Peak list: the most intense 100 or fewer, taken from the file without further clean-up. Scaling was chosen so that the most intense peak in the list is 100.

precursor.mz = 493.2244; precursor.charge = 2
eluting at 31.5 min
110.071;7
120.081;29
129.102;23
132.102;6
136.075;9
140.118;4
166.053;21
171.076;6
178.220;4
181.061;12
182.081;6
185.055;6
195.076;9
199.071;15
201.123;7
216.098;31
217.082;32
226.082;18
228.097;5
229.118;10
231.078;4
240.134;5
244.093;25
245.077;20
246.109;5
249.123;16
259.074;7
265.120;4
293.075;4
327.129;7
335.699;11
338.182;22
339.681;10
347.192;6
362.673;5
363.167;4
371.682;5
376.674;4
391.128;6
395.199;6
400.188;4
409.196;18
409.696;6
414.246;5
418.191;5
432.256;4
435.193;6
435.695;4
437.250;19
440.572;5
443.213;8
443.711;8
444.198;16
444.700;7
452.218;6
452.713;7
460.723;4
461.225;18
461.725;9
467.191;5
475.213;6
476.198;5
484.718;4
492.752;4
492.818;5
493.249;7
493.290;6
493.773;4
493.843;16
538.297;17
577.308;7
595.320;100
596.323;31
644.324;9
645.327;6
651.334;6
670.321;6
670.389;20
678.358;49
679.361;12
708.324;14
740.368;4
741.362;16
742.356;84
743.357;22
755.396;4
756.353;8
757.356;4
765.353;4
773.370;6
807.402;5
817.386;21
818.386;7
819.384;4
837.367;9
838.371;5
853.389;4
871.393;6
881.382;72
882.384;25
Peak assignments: y1 +Y = 182.081, y2 +R = 338.182, y3 +V = 437.250, y4 +T = 538.297, y5 +G = 595.320, y6 +M[+15.9949] = 742.356, y6++ = 371.682, y7 +E = 871.393, b2 +NE = 244.093, b3 +M[+15.9949] = 391.128, y5-H2O = 577.308, y6-CH4SO = 678.358, y6-CH4SO++ = 339.681, y6-H2O++ = 362.673, y6-NH3++ = 363.167, y7-CH4SO = 807.402, y7-H2O = 853.389, b2-H2O = 226.082, b3-CH4SO = 327.129, b7-CH4SO = 740.368, a2 = 216.098, parent-CH4SO++ = 461.225, GTVR internal = 414.246, immonium Y = 136.075, parent-CH4SO++ M+1 = 461.725, y5 M+1 = 596.323, y6-CH4SO M+1 = 679.361, y6 M+1 = 743.357
Top hit: NEM[+15.9949]GTVRY [0.99]
Calculated mass: 984.4335 Da | Protein match: CAP-Gly domain-containing linker protein 4 (CLIP4, Q8N3C7) | Protein's organism: Homo sapiens | Observed mass: 984.434 Da

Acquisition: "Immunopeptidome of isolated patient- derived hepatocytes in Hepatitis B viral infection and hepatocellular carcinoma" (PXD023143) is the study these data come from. Sample source (organism): Homo sapiens. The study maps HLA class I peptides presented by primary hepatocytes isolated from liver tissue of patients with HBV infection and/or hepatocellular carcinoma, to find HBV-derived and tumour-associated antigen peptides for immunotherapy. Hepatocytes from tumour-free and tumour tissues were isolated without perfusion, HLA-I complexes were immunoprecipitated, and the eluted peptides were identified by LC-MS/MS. The sample: extract: HLA-I bound peptides (immunoprecipitation). The peptides were analyzed without enzymatic digestion. Peptides were fragmented with HCD and the spectra were recorded on Orbitrap Fusion Lumos.